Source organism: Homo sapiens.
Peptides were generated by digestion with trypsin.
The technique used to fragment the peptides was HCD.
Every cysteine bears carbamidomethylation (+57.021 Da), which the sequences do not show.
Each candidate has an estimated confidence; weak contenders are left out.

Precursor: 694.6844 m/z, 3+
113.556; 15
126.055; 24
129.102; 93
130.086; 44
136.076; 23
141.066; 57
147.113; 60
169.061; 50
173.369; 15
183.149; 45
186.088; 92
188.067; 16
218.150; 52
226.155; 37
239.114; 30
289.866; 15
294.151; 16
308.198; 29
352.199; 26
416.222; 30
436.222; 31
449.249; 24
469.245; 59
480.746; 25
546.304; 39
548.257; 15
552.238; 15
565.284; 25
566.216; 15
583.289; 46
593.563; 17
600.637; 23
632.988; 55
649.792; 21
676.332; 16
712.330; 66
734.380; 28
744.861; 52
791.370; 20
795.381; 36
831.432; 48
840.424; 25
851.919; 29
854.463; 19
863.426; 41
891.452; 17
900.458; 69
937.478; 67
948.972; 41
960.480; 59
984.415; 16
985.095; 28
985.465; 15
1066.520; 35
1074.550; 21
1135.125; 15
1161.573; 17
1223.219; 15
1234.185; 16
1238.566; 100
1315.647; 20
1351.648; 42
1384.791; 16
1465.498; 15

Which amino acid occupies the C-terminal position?
Lysine (K)

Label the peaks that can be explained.
y1	147.113
y2	218.150
y4	436.222
y5	583.289
y6	712.330
y7	840.424
y8	937.478
y8++	469.245
y9	1066.520
y11	1238.566
y12	1351.648
y12++	676.332
y13++	744.861
y14++	795.381
y15++	851.919
y16++	900.458
y16+++	600.637
y17++	948.972
y17+++	632.988
b2	186.088
y1-H2O	129.102
y1-NH3	130.086
y5-H2O	565.284
y16-H2O++	891.452
b2-NH3	169.061
internal PK	226.155
internal TH	239.114
internal PPI	308.198
internal ITH	352.199
internal PITH	449.249
internal PPITH	546.304

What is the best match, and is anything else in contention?
ANPPITHLGDEPKEFSMAK [0.99]